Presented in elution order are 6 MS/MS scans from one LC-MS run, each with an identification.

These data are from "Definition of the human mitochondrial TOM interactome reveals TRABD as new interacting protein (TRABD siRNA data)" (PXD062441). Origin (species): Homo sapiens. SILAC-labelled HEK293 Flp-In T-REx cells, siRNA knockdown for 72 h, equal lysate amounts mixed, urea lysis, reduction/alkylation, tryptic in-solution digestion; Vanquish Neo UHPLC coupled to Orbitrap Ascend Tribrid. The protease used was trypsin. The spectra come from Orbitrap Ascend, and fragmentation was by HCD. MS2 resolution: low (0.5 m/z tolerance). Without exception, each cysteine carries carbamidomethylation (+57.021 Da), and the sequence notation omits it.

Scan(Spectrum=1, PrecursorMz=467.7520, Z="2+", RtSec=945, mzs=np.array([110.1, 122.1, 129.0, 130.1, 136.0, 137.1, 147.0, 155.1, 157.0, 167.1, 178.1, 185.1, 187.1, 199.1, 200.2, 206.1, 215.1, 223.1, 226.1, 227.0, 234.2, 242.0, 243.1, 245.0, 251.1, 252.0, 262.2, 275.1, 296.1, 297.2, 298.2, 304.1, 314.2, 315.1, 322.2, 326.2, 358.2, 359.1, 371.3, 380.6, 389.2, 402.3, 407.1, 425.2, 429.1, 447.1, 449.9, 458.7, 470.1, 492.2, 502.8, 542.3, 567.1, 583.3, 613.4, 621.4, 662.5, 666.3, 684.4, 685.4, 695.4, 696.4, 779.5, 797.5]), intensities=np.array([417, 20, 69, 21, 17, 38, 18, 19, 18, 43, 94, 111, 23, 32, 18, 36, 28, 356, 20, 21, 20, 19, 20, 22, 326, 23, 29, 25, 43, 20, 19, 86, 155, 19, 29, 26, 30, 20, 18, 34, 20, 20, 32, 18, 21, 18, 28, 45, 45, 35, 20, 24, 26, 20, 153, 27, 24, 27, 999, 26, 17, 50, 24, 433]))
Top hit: HLAAVEER[+10.0083]
Estimated probability: 0.99
Runners-up: -
Measured neutral mass: 933.489 Da
Annotated peaks:
167.1	y1-H2O
185.1	y1
223.1	a2
251.1	b2
296.1	y2-H2O
304.1	b3-H2O
314.2	y2
322.2	b3
492.2	b5
542.3	y4
613.4	y5
621.4	b6
666.3	y6-H2O
684.4	y6
685.4	y6 isotope
779.5	y7-H2O
797.5	y7

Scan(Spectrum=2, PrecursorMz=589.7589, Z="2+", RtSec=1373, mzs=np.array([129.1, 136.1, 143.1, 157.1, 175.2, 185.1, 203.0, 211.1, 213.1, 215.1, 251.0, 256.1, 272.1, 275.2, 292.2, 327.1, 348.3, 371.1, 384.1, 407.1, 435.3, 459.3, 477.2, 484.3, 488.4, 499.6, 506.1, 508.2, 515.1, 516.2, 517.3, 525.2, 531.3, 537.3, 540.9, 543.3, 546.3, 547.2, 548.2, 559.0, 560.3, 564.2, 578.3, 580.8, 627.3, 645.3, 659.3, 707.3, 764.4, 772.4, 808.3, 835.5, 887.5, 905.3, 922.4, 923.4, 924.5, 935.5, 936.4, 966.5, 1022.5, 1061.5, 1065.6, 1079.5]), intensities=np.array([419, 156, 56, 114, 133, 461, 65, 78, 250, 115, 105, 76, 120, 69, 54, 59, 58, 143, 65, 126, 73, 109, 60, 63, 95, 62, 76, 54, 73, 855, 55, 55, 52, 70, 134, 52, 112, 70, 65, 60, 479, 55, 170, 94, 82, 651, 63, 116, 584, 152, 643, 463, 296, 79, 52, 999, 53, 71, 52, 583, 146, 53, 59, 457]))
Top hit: VGVDYEGGGCR[+10.0083]
Estimated probability: 0.99
Runners-up: -
Measured neutral mass: 1177.503 Da
Annotated peaks:
129.1	a2
136.1	Y immonium
157.1	b2
185.1	y1
256.1	b3
327.1	y2-H2O
371.1	b4
384.1	y3-H2O
459.3	y4
516.2	y5
580.8	prec-H2O^2+
627.3	y6-H2O
645.3	y6
808.3	y7
905.3	y8-H2O
923.4	y8
924.5	y8 isotope
1022.5	y9
1061.5	y10-H2O
1079.5	y10

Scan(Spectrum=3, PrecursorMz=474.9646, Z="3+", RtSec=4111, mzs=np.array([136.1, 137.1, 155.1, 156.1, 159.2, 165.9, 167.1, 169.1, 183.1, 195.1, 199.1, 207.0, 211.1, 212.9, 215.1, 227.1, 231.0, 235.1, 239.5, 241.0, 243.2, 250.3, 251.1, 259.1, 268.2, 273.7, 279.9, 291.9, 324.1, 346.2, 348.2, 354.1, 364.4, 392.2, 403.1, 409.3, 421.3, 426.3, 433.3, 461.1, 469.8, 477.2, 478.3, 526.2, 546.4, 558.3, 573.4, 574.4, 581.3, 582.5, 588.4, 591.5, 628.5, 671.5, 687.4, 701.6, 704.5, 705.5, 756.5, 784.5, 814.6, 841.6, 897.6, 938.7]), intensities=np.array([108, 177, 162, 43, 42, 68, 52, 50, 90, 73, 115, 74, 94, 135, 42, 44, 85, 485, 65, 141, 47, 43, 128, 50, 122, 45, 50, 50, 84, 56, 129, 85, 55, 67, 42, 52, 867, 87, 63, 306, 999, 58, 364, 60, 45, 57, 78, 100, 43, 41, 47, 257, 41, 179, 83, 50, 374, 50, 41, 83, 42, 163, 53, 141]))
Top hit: EELLPHLLPLLK[+8.0142]
Estimated probability: 0.99
Runners-up: -
Measured neutral mass: 1421.872 Da
Annotated peaks:
137.1	y1-H2O
155.1	y1
251.1	y2-NH3
259.1	b2
268.2	y2
354.1	b3-H2O
421.3	y7^2+
469.8	y8^2+
478.3	y4
574.4	y5-NH3 or y10-NH3^2+
591.5	y5
704.5	y6
705.5	y6 isotope
841.6	y7
938.7	y8

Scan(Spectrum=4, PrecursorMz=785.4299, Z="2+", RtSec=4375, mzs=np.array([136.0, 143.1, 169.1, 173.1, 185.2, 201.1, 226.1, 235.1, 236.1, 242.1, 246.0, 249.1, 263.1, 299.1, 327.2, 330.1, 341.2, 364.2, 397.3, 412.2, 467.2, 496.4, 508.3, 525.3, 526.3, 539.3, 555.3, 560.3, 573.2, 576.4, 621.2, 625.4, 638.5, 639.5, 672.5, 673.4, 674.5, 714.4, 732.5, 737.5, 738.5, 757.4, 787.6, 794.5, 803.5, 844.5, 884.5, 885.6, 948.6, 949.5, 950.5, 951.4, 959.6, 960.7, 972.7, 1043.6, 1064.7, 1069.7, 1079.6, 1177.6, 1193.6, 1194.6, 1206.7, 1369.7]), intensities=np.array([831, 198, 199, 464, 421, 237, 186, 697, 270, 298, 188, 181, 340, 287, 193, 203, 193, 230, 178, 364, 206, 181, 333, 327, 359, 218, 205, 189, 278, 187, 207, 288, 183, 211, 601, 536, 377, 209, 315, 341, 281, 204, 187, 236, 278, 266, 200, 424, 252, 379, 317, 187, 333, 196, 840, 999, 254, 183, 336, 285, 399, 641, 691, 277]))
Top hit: SLYYASFLEVLVR[+10.0083]
Estimated probability: 0.99
Runners-up: -
Measured neutral mass: 1568.845 Da
Annotated peaks:
136.0	Y immonium
173.1	a2
185.2	y1
201.1	b2
364.2	b3
397.3	y3
496.4	y4
625.4	y5
738.5	y6
885.6	y7
972.7	y8
1043.6	y9
1206.7	y10
1369.7	y11

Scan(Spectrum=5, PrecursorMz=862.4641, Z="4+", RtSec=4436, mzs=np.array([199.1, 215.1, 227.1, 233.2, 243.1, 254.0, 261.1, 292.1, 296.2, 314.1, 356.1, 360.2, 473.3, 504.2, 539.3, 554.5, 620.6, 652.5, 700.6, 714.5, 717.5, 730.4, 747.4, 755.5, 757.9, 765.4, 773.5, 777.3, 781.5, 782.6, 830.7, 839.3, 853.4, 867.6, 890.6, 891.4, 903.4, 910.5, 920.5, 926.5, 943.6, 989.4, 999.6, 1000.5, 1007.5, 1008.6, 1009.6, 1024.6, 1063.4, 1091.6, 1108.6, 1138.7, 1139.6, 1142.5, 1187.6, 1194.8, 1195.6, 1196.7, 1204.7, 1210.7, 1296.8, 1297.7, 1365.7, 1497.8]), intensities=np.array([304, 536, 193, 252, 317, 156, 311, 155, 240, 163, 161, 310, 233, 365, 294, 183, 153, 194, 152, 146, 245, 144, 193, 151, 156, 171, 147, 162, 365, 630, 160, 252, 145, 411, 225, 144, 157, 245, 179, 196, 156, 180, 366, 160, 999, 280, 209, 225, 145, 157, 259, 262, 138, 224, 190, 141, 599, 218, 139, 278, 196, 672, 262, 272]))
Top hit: EIYPYVIQELR[+10.0083]PTLNELGISTPEELGLDK[+8.0142]V
Estimated probability: 0.90
Runners-up: -
Measured neutral mass: 3445.827 Da
Annotated peaks:
215.1	a2
243.1	b2
254.0	y2
539.3	y5
652.5	y6
747.4	b6-H2O or b12-H2O^2+
765.4	b6
781.5	y7
910.5	y8
920.5	b15^2+
1007.5	y9
1008.6	y9 isotope
1108.6	y10
1195.6	y11
1196.7	y11 isotope
1365.7	y13

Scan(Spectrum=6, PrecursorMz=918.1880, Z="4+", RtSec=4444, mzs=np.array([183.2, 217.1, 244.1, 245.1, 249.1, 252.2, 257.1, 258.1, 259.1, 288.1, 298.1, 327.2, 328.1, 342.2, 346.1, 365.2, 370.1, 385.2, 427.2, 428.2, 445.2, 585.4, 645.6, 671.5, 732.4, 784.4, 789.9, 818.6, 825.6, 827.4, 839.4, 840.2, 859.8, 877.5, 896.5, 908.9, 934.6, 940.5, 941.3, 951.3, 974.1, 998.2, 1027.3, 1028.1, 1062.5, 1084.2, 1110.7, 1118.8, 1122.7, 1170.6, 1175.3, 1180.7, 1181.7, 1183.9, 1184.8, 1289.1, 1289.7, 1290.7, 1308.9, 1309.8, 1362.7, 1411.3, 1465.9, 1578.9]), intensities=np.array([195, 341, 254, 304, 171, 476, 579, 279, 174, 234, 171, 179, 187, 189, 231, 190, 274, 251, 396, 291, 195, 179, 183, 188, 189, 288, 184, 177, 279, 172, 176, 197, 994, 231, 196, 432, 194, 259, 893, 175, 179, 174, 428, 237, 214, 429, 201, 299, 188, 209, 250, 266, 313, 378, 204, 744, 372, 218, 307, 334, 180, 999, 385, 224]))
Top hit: EFSVTDAVPFPISLIWNHDSEDTEGVHEVFSR[+10.0083]
Estimated probability: 0.90
Runners-up: -
Measured neutral mass: 3668.723 Da
Annotated peaks:
249.1	a2
346.1	b3-H2O
445.2	b4-H2O
732.4	b7-H2O
784.4	y6
789.9	y20^3+
859.8	y22^3+
877.5	y15^2+
908.9	y23^3+
934.6	y16^2+
940.5	y8
941.3	y24^3+
1027.3	y17^2+ or b18^2+
1084.2	y18^2+
1170.6	y10
1183.9	y20^2+
1289.1	y22^2+
1362.7	y23^2+ or a13
1411.3	y24^2+